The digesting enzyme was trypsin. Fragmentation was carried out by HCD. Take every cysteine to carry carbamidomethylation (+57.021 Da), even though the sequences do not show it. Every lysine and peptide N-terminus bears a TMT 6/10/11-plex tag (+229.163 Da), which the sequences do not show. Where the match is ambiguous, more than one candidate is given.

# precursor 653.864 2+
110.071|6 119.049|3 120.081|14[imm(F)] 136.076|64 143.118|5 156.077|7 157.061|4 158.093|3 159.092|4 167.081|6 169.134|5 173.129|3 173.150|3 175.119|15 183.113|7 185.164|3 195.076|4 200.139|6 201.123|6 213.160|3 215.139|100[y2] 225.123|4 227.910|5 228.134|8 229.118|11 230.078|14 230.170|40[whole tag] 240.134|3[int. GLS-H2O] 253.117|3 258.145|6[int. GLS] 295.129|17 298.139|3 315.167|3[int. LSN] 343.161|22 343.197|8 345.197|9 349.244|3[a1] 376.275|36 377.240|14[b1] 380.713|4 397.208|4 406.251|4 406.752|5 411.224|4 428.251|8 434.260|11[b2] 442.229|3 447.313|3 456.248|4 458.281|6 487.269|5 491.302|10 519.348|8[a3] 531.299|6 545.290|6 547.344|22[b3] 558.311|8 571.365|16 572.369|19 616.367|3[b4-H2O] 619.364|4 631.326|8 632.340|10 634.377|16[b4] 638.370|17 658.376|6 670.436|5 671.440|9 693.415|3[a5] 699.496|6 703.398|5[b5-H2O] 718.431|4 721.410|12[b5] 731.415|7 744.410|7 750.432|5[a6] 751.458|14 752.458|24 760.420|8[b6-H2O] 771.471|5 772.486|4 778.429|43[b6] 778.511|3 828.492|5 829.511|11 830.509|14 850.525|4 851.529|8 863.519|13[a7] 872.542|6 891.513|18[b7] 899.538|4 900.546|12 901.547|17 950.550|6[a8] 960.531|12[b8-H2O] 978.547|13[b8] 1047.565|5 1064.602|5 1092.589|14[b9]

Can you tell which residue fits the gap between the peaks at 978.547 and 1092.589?
The gap amounts to 114.042; the matching residue is asparagine (N) at residue mass 114.043.

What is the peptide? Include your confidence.
FGLSSGLSNPV
Chance of being right: 0.99
Other candidates: n/a

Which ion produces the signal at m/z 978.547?
The identity of the m/z 978.547 peak is b8: the first 8 residues (FGLSSGLS), charge 1+.

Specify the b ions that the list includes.
b1, b2, b3, b4, b5, b6, b7, b8 and b9.

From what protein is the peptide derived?
Nuclear pore complex protein Nup153 (NUP153, P49790), residues 983 to 993.

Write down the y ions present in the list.
y2.